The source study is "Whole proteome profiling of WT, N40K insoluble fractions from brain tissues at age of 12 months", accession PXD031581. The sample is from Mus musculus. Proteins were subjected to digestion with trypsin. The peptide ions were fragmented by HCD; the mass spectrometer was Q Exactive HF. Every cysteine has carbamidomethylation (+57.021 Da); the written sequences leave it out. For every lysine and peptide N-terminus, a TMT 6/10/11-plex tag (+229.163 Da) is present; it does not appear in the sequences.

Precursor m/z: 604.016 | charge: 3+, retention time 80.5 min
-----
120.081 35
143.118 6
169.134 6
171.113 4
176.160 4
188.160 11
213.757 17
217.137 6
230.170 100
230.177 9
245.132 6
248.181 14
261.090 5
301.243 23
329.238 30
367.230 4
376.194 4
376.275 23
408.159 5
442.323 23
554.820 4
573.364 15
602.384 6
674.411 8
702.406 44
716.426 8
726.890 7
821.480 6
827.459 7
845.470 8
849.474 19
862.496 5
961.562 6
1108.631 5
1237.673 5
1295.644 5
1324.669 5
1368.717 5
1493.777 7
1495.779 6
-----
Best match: VLMEFVENSRK
How sure: confident
Next best: none
Molecular formula: C75[13C]8H138N18[15N]2O22S; Bonds covered: 8 of 10; Taxon: Mus musculus; Measured neutral mass: 1809.026 Da; Order not shown by the fragments: N8-R10
Annotation:
230.170 cleaved tag
702.406 b4
120.081 F immonium
329.238 b1
301.243 a1
442.323 b2
376.275 y1
849.474 b5
573.364 b3
674.411 a4
716.426 y4-NH3
845.470 y5-NH3
217.137 internal LM-CO
602.384 y3-NH3
821.480 a5
245.132 internal LM
961.562 y6
1368.717 y9
261.090 internal ME
1237.673 y8
408.159 internal MEF
862.496 y5
1108.631 y7
367.230 y4++
554.820 y7++